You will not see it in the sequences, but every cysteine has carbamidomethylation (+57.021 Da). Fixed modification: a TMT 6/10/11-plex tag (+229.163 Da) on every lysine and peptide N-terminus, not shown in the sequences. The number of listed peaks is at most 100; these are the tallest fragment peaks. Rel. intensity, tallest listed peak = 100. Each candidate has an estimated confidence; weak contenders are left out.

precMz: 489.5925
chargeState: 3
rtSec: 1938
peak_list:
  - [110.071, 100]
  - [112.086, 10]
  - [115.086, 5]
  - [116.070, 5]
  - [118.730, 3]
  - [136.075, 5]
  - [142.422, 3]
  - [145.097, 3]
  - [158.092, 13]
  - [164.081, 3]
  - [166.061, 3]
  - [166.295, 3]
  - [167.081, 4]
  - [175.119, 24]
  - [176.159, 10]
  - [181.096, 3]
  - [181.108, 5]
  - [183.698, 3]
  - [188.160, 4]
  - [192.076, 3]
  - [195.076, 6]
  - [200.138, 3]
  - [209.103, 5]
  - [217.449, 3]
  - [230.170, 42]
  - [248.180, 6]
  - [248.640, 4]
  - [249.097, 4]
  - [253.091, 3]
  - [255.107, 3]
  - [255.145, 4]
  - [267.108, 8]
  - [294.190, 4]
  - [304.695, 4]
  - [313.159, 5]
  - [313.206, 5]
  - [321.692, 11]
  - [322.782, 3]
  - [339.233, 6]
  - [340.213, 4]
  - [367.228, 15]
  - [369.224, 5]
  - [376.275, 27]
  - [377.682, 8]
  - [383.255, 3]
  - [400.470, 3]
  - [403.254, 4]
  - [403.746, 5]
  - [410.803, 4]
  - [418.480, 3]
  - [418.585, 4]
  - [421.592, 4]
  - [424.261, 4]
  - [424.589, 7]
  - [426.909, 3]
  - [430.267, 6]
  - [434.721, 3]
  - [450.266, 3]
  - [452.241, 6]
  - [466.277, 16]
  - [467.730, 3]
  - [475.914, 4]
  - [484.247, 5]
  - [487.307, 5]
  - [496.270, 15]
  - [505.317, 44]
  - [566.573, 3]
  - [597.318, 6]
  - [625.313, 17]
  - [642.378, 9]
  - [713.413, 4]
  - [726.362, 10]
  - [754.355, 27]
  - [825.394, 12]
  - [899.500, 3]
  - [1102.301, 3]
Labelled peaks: 376.275 (y1 +K), 505.317 (y2 +E), 642.378 (y3 +H), 321.692 (y3^2), 713.413 (y4 +A), 367.228 (b1 +H), 496.270 (b2 +E), 248.640 (b2^2), 625.313 (b3 +E), 313.159 (b3^2), 754.355 (b4 +E), 377.682 (b4^2), 825.394 (b5 +A), 487.307 (y2-18), 339.233 (a1), 597.318 (a3), 726.362 (a4), 181.108 (internal-AH-28), 209.103 (internal-AH), 249.097 (internal-HE-18), 267.108 (internal-HE), 110.071 (imm. H), 230.170 (tag ion)
Sequences that fit:
* HEEEAHEK (confident)
Formula: C57[13C]8H101N15[15N]2O21
Error: -0.7 ppm
Explained intensity: 60%
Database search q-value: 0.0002
Protein: Citron Rho-interacting kinase (CIT, O14578)
Position in protein: 749-756
Protein's organism: Homo sapiens
Order not shown by the fragments: none

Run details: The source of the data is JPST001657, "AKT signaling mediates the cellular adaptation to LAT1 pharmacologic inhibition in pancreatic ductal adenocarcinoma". Biological source: Homo sapiens. Sample details: strain: MIA PaCa-2; material: cells. The proteins had been digested by trypsin. Data acquired on Q Exactive.